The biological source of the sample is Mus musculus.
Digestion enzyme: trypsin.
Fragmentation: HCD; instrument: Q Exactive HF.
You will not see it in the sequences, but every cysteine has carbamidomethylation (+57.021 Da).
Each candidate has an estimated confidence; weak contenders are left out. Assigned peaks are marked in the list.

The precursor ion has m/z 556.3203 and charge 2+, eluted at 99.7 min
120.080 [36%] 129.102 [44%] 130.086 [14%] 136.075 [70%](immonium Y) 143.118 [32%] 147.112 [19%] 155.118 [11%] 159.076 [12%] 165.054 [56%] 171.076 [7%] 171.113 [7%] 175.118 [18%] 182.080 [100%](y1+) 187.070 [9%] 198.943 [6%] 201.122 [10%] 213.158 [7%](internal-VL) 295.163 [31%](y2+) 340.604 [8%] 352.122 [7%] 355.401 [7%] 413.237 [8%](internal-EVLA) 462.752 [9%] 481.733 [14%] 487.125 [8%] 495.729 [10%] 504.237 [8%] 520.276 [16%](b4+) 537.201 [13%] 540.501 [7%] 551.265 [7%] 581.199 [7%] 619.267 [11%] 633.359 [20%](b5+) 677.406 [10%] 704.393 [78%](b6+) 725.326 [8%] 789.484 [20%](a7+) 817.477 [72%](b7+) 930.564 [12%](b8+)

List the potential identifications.
* KYEVLALLY (prob. 99%)